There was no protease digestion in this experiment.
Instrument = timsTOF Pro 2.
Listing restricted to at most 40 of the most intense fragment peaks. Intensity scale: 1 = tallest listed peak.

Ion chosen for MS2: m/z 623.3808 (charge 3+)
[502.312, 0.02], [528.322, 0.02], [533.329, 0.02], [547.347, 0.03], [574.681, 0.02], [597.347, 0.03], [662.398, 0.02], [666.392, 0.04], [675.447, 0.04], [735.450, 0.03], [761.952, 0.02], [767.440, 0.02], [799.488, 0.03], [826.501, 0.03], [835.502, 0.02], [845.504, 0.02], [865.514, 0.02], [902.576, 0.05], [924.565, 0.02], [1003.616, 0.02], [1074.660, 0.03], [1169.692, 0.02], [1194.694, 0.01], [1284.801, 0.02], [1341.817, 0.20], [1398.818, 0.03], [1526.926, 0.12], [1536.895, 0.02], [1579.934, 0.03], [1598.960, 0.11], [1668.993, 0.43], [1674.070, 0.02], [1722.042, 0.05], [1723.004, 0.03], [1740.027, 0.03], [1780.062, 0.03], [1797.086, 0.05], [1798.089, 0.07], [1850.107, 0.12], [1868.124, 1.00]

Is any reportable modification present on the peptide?
None.

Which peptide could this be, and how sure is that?
AKAAGKGPLATGGIKKSGKK
Certainty: 99%

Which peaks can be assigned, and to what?
1868.124 = p, 1668.993 = y18, 1341.817 = y14, 1526.926 = y16, 1798.089 = y19 isotope, 1722.042 = b19, 1797.086 = y19, 902.576 = y9, 675.447 = y6, 1780.062 = y19-17, 735.450 = y15(2+), 1074.660 = y11, 799.488 = y17(2+), 826.501 = y18-17(2+), 597.347 = b14(2+), 547.347 = y5, 1579.934 = y17-18, 865.514 = b10, 1536.895 = b17, 1003.616 = y10, 502.312 = y10(2+), 1284.801 = y13, 662.398 = y14-18(2+), 533.329 = y17(3+), 1169.692 = y12-18